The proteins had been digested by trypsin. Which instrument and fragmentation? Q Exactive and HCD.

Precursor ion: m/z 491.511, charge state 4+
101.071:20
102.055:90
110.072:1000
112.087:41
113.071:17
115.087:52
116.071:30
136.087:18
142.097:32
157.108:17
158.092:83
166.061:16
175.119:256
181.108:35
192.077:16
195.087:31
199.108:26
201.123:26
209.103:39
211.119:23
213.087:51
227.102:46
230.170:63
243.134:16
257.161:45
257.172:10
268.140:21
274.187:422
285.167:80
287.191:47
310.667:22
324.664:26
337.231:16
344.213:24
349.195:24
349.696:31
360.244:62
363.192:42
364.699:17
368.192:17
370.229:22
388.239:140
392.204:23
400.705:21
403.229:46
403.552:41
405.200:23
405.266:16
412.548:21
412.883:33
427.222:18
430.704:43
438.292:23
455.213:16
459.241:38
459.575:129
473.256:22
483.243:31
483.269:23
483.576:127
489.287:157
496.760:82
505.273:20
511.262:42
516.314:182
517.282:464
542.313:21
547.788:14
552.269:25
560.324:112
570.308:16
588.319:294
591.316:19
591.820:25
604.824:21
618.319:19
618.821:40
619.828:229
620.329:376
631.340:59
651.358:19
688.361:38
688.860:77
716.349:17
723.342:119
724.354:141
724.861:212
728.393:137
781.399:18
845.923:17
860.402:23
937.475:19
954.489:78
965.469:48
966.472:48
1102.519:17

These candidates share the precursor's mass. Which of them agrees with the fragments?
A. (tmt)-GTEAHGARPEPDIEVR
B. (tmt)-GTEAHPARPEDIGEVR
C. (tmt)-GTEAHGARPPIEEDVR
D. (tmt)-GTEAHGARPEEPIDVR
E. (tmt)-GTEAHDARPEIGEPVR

The answer is A.

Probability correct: 99%
Peak identities: 110.072: H immonium, 517.282: b3+, 274.187: y2+, 588.319: b4+, 175.119: y1+, 619.828: y11++, 724.861: b12++ isotope, 516.314: y4+, 489.287: a3+, 724.354: b12++, 388.239: b2+, 728.393: y6+, 560.324: a4+, 102.055: E immonium, 158.092: y1-NH3+, 496.760: b8-NH3++, 285.167: internal GAR, 954.489: y8+, 230.170: intact tag, 360.244: a2+, 631.340: y5+, 213.087: internal PD, 287.191: b1+, 227.102: internal PE, 403.229: y3+, 257.161: y2-NH3+, 363.192: b5++, 112.087: R-NH3 immonium, 209.103: internal AH, 459.241: y12+++, 688.361: y12++, 181.108: internal AH-CO, 412.883: b10+++ isotope, 483.243: b12+++, 195.087: internal HG, 199.108: internal PE-CO, 552.269: internal PEPDI, 591.820: y10++ isotope, 370.229: b2-H2O+, 412.548: b10+++, 505.273: b8++, 618.319: b10++, 591.316: y10++, 427.222: b7++, 157.108: y1-H2O+, 364.699: y6++, 243.134: internal IE, 570.308: b4-H2O+, 455.213: internal EPDI